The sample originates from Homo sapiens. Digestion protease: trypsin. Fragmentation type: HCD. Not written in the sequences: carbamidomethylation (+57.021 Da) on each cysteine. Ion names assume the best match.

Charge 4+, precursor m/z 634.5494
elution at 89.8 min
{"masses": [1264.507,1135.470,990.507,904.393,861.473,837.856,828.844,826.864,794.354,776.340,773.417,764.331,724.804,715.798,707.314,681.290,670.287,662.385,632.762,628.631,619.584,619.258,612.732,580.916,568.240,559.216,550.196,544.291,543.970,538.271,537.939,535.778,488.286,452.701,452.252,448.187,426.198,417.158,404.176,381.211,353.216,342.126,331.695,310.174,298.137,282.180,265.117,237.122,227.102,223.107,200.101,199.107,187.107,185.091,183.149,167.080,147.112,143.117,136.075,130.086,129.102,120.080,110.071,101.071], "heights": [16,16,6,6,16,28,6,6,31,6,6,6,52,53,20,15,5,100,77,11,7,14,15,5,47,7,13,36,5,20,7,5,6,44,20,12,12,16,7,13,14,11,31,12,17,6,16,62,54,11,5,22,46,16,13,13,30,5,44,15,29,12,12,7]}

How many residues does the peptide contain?
It contains 22 residues.

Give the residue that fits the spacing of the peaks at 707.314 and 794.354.
Observed difference: 87.040. Matching residue: serine (S). Residue mass: 87.032.

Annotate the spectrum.
y6 at 662.385, b10^2 at 632.762, internal PE at 227.102, b12-H2O^2 at 715.798, b12^2 at 724.804, b9^2 at 568.240, Imm-Y at 136.075, y10^2 at 544.291, b6 at 794.354, y6^2 at 331.695, y1 at 147.112, y1-H2O at 129.102, b14^2 at 837.856, internal PE-CO at 199.107, b5 at 707.314, y4 at 452.252, internal PEA at 298.137, b9 at 1135.470, y8 at 861.473, internal SP at 185.091, b10 at 1264.507, b11^2 at 681.290, y1-NH3 at 130.086, internal PIAA at 353.216, internal SP-H2O at 167.080, y3 at 381.211, y2 at 310.174, Imm-H at 110.071, internal PEAQ at 426.198, a2 at 223.107, internal PED at 342.126, Imm-Q at 101.071, b6-H2O at 776.340, b13-H2O^2 at 764.331, y7-NH3 at 773.417, y9 at 990.507, b14-H2O^2 at 828.844, internal PIA at 282.180, y10-NH3^2 at 535.778, internal AQ at 200.101

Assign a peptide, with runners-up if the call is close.
YSRHYSPEDEPSPEAQPIAAYK
P(correct): 99%
Also possible: none in contention

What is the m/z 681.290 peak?
m/z 681.290 = b11^2; the first 11 residues (YSRHYSPEDEP), charge 2+.